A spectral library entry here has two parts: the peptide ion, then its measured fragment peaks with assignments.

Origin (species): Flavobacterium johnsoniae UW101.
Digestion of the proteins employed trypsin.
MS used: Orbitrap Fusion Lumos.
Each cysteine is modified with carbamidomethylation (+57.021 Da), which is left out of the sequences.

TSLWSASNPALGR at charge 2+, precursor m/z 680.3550
120.080=3
121.388=2
129.102=11
130.065=3
134.064=2
140.681=2
141.102=6 internal PA-CO
150.997=2
156.080=2
158.699=2
159.085=3
159.091=32 imm. W
161.091=3 a2
167.455=2
169.097=3 internal PA
171.076=7 b2-H2O
175.119=6 y1
178.218=4
179.867=3
186.123=6
187.086=2
189.087=10 b2
190.921=2
190.931=3
201.124=3 internal SL
201.468=3
202.447=3
214.119=3
232.140=11 y2
272.175=7 internal LW-CO
274.118=5 internal WS
284.160=27 b3-H2O
300.170=3 internal LW
302.171=4 b3
311.136=3
327.145=3
342.482=3
345.225=5 y3
391.333=3
488.249=4 b4
513.314=27 y5
627.356=9 y6
702.579=3
714.389=26 y7
785.425=38 y8
854.445=4 y9-H2O
872.458=100 y9
1040.521=4 y10-H2O
1058.536=50 y10
1143.558=5
1144.556=6
1171.617=4 y11
Confidence: 0.99

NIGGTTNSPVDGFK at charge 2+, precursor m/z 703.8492
129.102=3 y1-H2O
130.086=2 y1-NH3
135.407=1
141.102=4
147.113=6 y1
150.807=1
155.118=10
162.091=1
162.758=2
169.825=1
173.128=2
178.209=3
183.113=13
189.449=1
189.953=1
194.056=1
200.139=100 a2
201.124=1
205.154=1
207.553=2
211.108=3 b2-NH3
215.235=1
216.097=4 internal TN
228.134=23 b2
242.343=2
264.387=2
268.128=2 b3-NH3
281.124=2 internal NSP-H2O
299.136=3 internal NSP
312.155=2 internal PVD
351.203=11 y3
386.493=2
398.206=2 internal NSPV
443.228=2 b5
466.230=7 y4
500.207=2
633.384=2
644.341=4 y6-H2O
651.818=2
658.311=3 b7
662.351=27 y6
713.371=2
749.383=17 y7
812.347=2
822.443=2
829.368=6
863.425=14 y8
964.473=11 y9
1065.520=7 y10
1122.541=13 y11
1143.550=2
1144.543=3
1161.553=11 y12-H2O
1163.537=5
1179.562=73 y12
1189.554=2
1215.579=2
1224.134=2
1302.635=3
Confidence: 0.99

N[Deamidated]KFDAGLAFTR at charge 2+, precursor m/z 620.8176
120.080=24 imm. F
127.086=3
129.101=64
130.086=4
136.075=10
147.112=6
171.112=3 internal GL
175.118=12 y1
176.106=10
182.803=3
185.091=4
198.123=21
199.107=3
200.138=4
212.102=4
221.127=11 internal FT-CO
226.107=3
226.118=32 b2-H2O
227.102=4 b2-NH3
231.112=7 internal FT-H2O
233.165=3
244.128=26 b2
249.123=5 internal FT
259.141=3 y2-NH3
270.122=4
272.171=5
294.180=8
356.158=3
363.203=3 a3
373.186=6 b3-H2O
374.170=4 b3-NH3
391.196=9 b3
409.207=3
423.233=5 y3
480.243=5
494.270=12 y4
529.224=6
545.705=3
560.247=3
563.304=7 y10++
577.256=3 b5
607.356=6 y5
611.815=4 parent-H2O++
617.408=3
625.307=7
633.342=3
664.375=34 y6
689.305=8
708.281=3
735.412=53 y7
796.375=3
827.364=4
833.411=3 y8-NH3
850.438=57 y8
891.359=6
894.426=3
928.411=13
932.397=3
965.464=12 b9
980.485=3 y9-NH3
992.411=9
997.506=100 y9
1029.457=3
1215.619=3
Confidence: 0.99

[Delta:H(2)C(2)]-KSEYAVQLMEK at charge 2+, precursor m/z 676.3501
120.080=16
127.087=11
127.123=17 a1
129.102=58 y1-H2O
130.086=18 y1-NH3
136.076=33 imm. Y
147.113=36 y1
155.118=100 b1
175.119=20
183.113=18
197.129=10
240.136=15
244.166=11
251.175=74
258.145=29 y2-H2O
268.202=21
276.155=21 y2
305.647=10
323.272=10
327.129=15
330.181=11
348.193=15
373.014=11
407.196=26 y3
416.714=12 b7++
426.196=10
578.303=13
588.267=20 b5-NH3
619.811=25
643.351=13
643.849=25
648.338=12 y5
659.343=16
667.839=81 parent-NH3++
704.362=28 b6
730.336=15
742.385=22
747.409=19 y6
770.351=10
773.342=31
815.396=14 b7-NH3
818.444=16 y7
832.420=37 b7
833.292=11
871.424=17
872.420=20
880.383=15
928.482=14 b8-NH3
935.426=21
945.506=30 b8
946.494=12
981.515=26 y8
984.674=10
1003.456=17
1018.497=90
1020.387=12
1027.457=20
1030.561=12
1074.488=14
1082.495=53
1104.458=11
1110.544=20 y9
1197.579=45 y10
1317.758=16
Confidence: 0.90